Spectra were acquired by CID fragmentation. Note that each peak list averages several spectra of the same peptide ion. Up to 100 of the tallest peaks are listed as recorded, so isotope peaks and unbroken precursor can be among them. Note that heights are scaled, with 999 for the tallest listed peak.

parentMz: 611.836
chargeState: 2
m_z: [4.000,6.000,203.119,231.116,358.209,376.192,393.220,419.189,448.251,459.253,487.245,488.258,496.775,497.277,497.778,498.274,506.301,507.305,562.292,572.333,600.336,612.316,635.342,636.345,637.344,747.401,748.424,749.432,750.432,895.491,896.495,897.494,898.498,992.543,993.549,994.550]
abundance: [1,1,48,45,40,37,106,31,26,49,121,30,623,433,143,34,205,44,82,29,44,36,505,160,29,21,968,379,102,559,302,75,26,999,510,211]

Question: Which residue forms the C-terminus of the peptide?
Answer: Residue: arginine (R).

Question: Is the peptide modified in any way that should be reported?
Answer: No reportable modification.

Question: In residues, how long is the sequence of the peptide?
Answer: 10 residues in total.

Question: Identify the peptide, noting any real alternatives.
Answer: VMPFLELFAR, probability 99%

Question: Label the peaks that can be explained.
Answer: 393.220 is y3, 506.301 is y4, 635.342 is y5, 748.424 is y6, 895.491 is y7, 448.251 is y7++, 992.543 is y8, 496.775 is y8++, 562.292 is y9++, 231.116 is b2, 376.192 is y3-NH3, 488.258 is y8-NH3++, 203.119 is a2, 358.209 is internal PFL, 487.245 is internal PFLE, 600.336 is internal PFLEL, 747.401 is internal PFLELF, 497.277 is y8++ isotope, 497.778 is y8++ 2nd isotope, 498.274 is y8++ 3rd isotope, 507.305 is y4 isotope, 636.345 is y5 isotope, 637.344 is y5 2nd isotope, 749.432 is y6 isotope, 750.432 is y6 2nd isotope, 896.495 is y7 isotope, 897.494 is y7 2nd isotope, 898.498 is y7 3rd isotope, 993.549 is y8 isotope, 994.550 is y8 2nd isotope

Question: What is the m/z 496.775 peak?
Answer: Peak at m/z 496.775, assigned y8++: the last 8 residues (PFLELFAR), charge 2+.

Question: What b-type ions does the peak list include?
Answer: b2.